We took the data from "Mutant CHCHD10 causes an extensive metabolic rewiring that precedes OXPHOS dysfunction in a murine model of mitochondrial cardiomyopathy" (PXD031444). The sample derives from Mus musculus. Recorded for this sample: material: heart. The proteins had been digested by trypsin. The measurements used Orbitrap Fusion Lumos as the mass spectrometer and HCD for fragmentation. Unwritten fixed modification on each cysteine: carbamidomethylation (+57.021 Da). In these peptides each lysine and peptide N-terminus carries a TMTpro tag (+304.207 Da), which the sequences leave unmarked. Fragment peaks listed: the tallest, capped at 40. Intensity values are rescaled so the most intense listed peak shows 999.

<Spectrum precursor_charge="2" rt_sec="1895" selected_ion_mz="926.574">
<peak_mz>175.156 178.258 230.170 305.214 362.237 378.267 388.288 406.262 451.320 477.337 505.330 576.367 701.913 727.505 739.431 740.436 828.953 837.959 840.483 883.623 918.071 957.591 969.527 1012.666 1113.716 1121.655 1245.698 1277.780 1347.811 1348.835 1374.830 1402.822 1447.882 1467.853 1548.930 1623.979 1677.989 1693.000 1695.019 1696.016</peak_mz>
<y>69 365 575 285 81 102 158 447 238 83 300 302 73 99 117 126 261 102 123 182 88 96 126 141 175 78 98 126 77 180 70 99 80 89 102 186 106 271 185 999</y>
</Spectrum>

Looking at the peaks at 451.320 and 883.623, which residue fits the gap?
For a gap of 432.303, the match is lysine (K) with a TMTpro tag, with residue mass 432.302.

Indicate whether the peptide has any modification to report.
No, nothing to report.

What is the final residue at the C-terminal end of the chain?
Lysine [K].

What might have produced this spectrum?
TVAYTEKK (confidence 0.99)

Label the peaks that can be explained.
305.214 -> cleaved tag, 378.267 -> a1, 406.262 -> b1, 451.320 -> y1, 477.337 -> a2, 505.330 -> b2, 576.367 -> b3, 739.431 -> b4, 840.483 -> b5, 883.623 -> y2, 969.527 -> b6, 1012.666 -> y3, 1113.716 -> y4, 1347.811 -> y6

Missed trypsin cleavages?
Uncut after K7; total 1.

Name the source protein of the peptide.
Protein disulfide-isomerase A3 (Pdia3, P27773), residues 219 to 226.

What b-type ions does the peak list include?
b1, b2, b3, b4, b5 and b6.